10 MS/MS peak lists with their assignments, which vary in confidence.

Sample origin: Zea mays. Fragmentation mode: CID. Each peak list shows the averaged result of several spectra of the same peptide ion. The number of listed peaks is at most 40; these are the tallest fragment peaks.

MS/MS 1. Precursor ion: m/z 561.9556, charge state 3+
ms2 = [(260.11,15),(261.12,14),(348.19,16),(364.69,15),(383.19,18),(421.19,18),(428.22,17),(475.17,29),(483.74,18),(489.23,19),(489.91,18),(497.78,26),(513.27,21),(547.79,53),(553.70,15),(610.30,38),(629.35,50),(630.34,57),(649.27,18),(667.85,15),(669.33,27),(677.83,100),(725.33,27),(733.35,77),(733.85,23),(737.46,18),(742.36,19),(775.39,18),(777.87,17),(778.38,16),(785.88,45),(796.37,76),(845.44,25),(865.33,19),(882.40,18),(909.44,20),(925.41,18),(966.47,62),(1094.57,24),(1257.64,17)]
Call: LSEPYKGIADC[Carbamidomethyl]FKR (prob. 99%)
Bond coverage: 10 of 13
Annotation:
677.83  y11²⁺
733.35  y12-H2O²⁺
796.37  y6
966.47  y8
547.79  y9²⁺
785.88  y13²⁺
610.30  y4
725.33  y5
669.33  y11-NH3²⁺
1094.57  y9
733.85  y12-NH3²⁺
909.44  y7
742.36  y12²⁺
775.39  b7
483.74  y8²⁺
1257.64  y10
261.12  internal PY

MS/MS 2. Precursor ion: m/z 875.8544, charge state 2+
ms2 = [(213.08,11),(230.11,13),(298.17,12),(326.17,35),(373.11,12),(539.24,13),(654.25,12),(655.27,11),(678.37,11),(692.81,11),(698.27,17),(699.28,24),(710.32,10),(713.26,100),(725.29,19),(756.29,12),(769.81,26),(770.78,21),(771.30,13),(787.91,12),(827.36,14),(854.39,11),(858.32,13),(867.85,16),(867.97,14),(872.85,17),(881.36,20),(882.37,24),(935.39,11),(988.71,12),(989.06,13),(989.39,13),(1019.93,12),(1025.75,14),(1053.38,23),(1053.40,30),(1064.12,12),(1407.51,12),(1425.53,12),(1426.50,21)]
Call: PDLPC[Carbamidomethyl]DGDGVC[Carbamidomethyl]MVC[Carbamidomethyl]R (prob. 90%)
Bond coverage: 5 of 14
Annotation:
713.26  y12²⁺
326.17  b3
1053.40  y9
769.81  y13²⁺
881.36  y7
725.29  y5
698.27  b6
298.17  a3
373.11  internal PC[Carbamidomethyl]D
1407.51  y12-H2O
1425.53  y12
213.08  b2

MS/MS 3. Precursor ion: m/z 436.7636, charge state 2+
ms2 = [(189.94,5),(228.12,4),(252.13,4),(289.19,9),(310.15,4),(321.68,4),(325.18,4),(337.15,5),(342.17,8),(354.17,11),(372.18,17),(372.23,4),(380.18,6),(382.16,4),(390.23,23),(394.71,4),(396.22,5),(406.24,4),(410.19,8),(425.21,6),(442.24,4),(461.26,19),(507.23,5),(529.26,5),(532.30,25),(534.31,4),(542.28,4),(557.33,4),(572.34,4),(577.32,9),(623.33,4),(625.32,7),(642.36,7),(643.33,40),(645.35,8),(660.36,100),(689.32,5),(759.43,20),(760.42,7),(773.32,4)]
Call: LVQAATAAK (prob. 99%)
Bond coverage: 6 of 8
Annotation:
660.36  y7
643.33  y7-NH3
532.30  y6
390.23  y4
759.43  y8
461.26  y5
372.18  internal QAAT
289.19  y3
642.36  y7-H2O
321.68  y7-H2O²⁺

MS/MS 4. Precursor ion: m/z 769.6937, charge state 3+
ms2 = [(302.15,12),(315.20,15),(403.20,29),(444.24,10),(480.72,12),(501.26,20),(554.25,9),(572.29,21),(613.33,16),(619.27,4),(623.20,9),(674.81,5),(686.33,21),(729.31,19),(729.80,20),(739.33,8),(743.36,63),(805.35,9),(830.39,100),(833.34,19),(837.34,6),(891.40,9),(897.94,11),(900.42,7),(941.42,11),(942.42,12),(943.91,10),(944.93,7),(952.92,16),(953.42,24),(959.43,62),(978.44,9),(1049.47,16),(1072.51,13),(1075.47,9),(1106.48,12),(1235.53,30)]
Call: MGITPIMM[Oxidation]SAGELESGNAGEPAK (prob. 60%); else MGITPIM[Oxidation]MSAGELESGNAGEPAK (prob. 35%)
Too few site-determining ions to place the modification firmly.
Annotation under the best match:
830.39  y9
743.36  y8
959.43  y10
1235.53  b12
403.20  b4
953.42  y19²⁺ isotope
572.29  y6
686.33  y7
501.26  y5
613.33  b6
1049.47  b10
952.92  y19²⁺
315.20  y3
1072.51  y11
942.42  y10-H2O isotope
1106.48  b11
302.15  b3
941.42  y10-H2O
943.91  y19-H2O²⁺
444.24  y4
978.44  b9
891.40  b8

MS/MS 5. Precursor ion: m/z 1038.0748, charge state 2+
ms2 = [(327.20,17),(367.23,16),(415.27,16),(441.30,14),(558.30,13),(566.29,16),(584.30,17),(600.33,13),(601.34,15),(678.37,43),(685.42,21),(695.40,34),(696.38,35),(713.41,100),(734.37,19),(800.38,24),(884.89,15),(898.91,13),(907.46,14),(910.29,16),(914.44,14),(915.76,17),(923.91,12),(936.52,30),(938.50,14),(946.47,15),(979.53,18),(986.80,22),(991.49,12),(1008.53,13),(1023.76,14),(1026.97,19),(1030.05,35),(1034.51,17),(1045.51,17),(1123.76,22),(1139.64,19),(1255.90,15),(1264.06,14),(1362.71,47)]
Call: LLTGTNLPDTLPGFFDLIK (prob. 60%)
Annotation:
713.41  b7
1362.71  y12
696.38  b7-NH3
695.40  b7-H2O
936.52  y8
685.42  a7
1139.64  b11
367.23  b4-H2O
907.46  b9-H2O
1008.53  b10-H2O
600.33  b6

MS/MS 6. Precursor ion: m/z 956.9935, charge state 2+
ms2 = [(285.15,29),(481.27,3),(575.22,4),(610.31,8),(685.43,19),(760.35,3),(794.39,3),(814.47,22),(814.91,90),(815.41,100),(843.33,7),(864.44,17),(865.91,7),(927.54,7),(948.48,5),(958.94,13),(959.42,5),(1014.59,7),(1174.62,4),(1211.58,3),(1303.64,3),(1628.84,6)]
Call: NAVPVEEC[Carbamidomethyl]SLEGVAGLIR (prob. 99%)
Bond coverage: 9 of 17
Annotation:
815.41  y15²⁺ isotope
814.91  y15²⁺
285.15  b3
814.47  y8
685.43  y7
864.44  y16²⁺
610.31  b6
1014.59  y10
927.54  y9
1628.84  y15
948.48  precursor-NH3²⁺
1174.62  y11
1303.64  y12
481.27  b5

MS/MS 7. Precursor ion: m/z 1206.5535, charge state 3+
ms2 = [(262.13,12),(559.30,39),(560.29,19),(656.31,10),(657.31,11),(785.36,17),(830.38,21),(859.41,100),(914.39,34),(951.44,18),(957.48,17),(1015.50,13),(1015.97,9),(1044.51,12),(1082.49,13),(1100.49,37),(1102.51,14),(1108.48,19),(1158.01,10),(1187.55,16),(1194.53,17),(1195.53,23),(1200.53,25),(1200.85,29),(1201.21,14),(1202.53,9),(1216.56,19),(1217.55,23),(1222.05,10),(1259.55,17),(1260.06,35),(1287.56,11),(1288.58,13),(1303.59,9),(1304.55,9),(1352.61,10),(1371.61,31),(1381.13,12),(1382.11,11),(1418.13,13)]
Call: PSEASLAEESVSTN[Deamidated]GQQIEQEVSGDSVPSDPSIDK (prob. 80%)
Annotation:
559.30  y5
1100.49  b11
1260.06  y24²⁺ isotope
914.39  b9
1200.85  precursor-NH3³⁺
1200.53  precursor-H2O³⁺
1217.55  y12 isotope
830.38  y16²⁺
560.29  y5 isotope
1216.56  y12
951.44  y18²⁺
1259.55  y24²⁺
957.48  y9
785.36  b8
1187.55  b12
1082.49  b11-H2O
1288.58  b13
262.13  y2
1044.51  y10
657.31  y6-NH3
656.31  b7
1352.61  y26²⁺
1303.59  y13

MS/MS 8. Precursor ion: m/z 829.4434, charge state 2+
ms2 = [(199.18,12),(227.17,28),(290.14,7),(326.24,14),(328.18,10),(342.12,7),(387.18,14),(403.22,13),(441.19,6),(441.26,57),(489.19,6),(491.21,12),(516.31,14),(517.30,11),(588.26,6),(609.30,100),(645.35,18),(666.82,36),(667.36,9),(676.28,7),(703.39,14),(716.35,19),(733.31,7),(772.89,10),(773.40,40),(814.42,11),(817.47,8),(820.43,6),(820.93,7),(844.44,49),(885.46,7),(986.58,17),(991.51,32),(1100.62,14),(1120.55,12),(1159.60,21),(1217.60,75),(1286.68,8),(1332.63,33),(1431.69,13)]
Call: LLVDPEFAQEIIDR (prob. 99%)
Bond coverage: 12 of 13
Annotation:
609.30  y10²⁺
1217.60  y10
441.26  b4
844.44  y7
773.40  y6
666.82  y11²⁺
1332.63  y11
991.51  y8
227.17  b2
716.35  y12²⁺
645.35  y5
326.24  b3
516.31  y4
1431.69  y12
403.22  y3
199.18  a2
1120.55  y9
814.42  b7
328.18  internal LVD
772.89  y13²⁺
667.36  b6
885.46  b8
820.93  precursor-NH3²⁺
342.12  internal DPE
290.14  y2
489.19  internal DPEF
820.43  precursor-H2O²⁺
441.19  internal VDPE

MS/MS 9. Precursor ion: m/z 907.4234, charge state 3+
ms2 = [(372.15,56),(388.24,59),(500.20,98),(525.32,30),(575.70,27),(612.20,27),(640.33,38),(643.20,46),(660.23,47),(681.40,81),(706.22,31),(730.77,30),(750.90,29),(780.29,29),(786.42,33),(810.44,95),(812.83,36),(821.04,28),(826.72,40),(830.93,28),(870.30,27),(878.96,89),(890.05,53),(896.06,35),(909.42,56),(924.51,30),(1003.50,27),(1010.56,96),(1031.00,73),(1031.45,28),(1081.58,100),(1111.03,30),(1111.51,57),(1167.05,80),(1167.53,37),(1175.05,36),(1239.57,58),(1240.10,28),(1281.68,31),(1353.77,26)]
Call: N[Deamidated]QQQC[Carbamidomethyl]GSC[Carbamidomethyl]WAFATVASIEGVHQIK (prob. 50%); else NQQ[Deamidated]QC[Carbamidomethyl]GSC[Carbamidomethyl]WAFATVASIEGVHQIK (prob. 20%); else NQ[Deamidated]QQC[Carbamidomethyl]GSC[Carbamidomethyl]WAFATVASIEGVHQIK (prob. 15%)
Too few site-determining ions to place the modification firmly.
Annotation under the best match:
1081.58  y10
500.20  b4
1010.56  y9
810.44  y7
878.96  y16²⁺
681.40  y6
1031.00  y19²⁺
388.24  y3
1111.51  y20²⁺ isotope
372.15  b3
660.23  b5
643.20  b5-NH3
1175.05  y21²⁺
1281.68  y12
525.32  y4
1111.03  y20²⁺

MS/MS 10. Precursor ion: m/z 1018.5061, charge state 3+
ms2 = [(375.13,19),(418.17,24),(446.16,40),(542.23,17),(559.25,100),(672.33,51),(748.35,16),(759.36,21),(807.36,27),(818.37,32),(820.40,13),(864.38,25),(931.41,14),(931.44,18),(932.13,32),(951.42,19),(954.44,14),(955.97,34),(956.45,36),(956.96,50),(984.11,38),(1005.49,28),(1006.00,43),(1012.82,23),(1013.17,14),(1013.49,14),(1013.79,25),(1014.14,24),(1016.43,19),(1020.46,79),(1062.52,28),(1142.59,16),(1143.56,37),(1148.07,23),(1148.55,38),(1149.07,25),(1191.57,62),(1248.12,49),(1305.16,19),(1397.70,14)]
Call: MENALISGDLVPHVYGSEPIIGTWDPSR (prob. 90%)
Bond coverage: 12 of 27
Annotation:
559.25  b5
1191.57  y22²⁺
672.33  b6
956.96  b18²⁺
1248.12  y23²⁺
1006.00  b19²⁺ isotope
446.16  b4
1143.56  b11
955.97  y17²⁺
818.37  y7
1005.49  b19²⁺
418.17  a4
1012.82  precursor-NH3³⁺
1148.07  y21²⁺
759.36  b7
375.13  b3
931.44  y8
542.23  b5-NH3
1397.70  y13-NH3
931.41  b9
820.40  b15²⁺